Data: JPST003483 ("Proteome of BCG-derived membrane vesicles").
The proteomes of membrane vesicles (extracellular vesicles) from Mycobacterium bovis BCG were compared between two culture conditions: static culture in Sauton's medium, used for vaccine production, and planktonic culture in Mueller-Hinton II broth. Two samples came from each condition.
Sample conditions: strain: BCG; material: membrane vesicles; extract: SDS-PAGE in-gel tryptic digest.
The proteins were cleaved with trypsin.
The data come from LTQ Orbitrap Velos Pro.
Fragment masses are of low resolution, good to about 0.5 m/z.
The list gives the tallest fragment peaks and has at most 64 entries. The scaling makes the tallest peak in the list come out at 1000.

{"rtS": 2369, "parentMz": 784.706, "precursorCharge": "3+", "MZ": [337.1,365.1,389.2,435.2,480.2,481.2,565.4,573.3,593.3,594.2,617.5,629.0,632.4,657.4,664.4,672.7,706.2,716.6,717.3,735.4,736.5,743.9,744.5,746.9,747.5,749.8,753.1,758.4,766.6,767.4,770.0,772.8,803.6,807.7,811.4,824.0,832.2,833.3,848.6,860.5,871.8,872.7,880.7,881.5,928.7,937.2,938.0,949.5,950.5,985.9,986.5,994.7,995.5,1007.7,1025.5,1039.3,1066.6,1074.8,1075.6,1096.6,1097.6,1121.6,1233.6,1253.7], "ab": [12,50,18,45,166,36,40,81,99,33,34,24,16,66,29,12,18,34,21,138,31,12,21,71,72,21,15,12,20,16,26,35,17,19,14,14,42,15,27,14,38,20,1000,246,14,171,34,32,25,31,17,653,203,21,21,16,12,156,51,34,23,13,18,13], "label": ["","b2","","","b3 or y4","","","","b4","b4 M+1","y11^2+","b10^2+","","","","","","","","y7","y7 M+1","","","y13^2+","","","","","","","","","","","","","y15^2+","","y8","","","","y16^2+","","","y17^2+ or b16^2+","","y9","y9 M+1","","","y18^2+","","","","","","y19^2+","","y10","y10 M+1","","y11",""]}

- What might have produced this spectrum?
  [+57.0215]-FC[+57.0215]DLPGIMQHFTIPASAFDK (0.85)

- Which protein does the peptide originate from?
  Glutamine synthetase (glnA1, P9WN39), residues 25 to 44.

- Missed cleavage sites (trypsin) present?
  No.

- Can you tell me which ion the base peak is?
  The ion y16^2+ gives the peak at m/z 880.7; it corresponds to the last 16 residues (PGIMQHFTIPASAFDK), charge 2+.

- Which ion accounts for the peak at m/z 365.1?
  The ion at m/z 365.1 is b2, corresponding to the first 2 residues (FC), charge 1+.